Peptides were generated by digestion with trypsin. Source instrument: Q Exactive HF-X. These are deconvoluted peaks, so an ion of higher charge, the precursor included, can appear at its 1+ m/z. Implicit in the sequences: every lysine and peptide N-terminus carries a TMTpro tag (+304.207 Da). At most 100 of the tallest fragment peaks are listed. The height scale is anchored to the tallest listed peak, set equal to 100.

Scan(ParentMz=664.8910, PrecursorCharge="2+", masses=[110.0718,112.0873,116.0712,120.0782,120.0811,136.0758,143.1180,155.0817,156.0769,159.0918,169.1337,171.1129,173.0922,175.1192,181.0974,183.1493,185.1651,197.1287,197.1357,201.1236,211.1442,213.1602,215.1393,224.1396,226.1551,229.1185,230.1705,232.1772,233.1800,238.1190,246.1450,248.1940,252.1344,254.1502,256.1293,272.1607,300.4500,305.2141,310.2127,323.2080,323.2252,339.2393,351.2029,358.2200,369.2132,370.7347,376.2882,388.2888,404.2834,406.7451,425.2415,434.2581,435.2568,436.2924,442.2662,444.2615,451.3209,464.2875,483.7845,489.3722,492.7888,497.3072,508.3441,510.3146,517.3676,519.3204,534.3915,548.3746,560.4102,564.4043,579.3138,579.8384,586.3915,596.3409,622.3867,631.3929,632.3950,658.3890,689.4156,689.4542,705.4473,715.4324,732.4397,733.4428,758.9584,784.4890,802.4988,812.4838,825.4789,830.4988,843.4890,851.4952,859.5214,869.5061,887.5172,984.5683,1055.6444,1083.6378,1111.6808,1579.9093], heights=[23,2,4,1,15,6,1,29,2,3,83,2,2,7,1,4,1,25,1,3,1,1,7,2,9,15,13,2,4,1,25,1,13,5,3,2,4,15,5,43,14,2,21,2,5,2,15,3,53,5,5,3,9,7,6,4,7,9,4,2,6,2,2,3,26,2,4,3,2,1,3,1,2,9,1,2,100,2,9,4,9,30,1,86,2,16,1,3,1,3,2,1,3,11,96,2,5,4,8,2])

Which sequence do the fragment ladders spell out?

Precursor: m/z 664.8910; charge: 2+; neutral mass: 1327.767 Da.

y-ion series, C-terminus onward, starting at 19.018 (water plus a proton):
y2 246.1450: +227.1272 = maybe A + R, or L/I + N, or Q + V; order not shown
y4 442.2662: +196.1212 = maybe P + V; order not shown
y6 596.3409: +154.0747 = maybe G + P; order not shown
MH+ exceeds the last y ion by 732.43, corresponding to a gap, left open

Starting from a proton (1.007), the b series reads from the N-terminus:
b1 404.2834: +403.2761 = V with the terminal +304.21
b2 517.3676: +113.0842 = L/I
b3 632.3950: +115.0274 = D
b4 733.4428: +101.0478 = T
b5 830.4988: +97.0560 = P
b6 887.5172: +57.0184 = G
b7 984.5683: +97.0511 = P
b8 1083.6378: +99.0695 = V
Going from the last b ion to the whole peptide (MH+ minus water): 227.13 = maybe A + R, or L/I + N, or Q + V; order not shown

Together the steps give VLDTPGPV[gap 227.1272], with each open stretch written as its mass. L stands for leucine or isoleucine, which have the same mass.

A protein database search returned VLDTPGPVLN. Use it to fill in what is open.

LN weighs 227.127, for the gap of 227.1272.
Its calculated mass is 1327.767 Da, and the precursor gives 1327.767.

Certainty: very high
Fragment ions:
155.0817	internal PG
169.1337	internal PV-CO
185.1651	internal VL-CO
197.1287	internal PV
213.1602	internal VL
229.1185	y2-NH3
238.1190	internal TPG-H2O
246.1450	y2
252.1344	internal PGP
254.1502	internal GPV
256.1293	internal TPG
305.2141	tag ion
310.2127	internal PVL
351.2029	internal PGPV
376.2882	a1
404.2834	b1
425.2415	y4-NH3
442.2662	y4
464.2875	internal PGPVL
489.3722	a2
517.3676	b2
579.3138	y6-NH3
596.3409	y6
632.3950	b3
705.4473	a4
715.4324	b4-H2O
733.4428	b4
802.4988	a5
812.4838	b5-H2O
830.4988	b5
859.5214	a6
869.5061	b6-H2O
887.5172	b6
984.5683	b7
1055.6444	a8
1083.6378	b8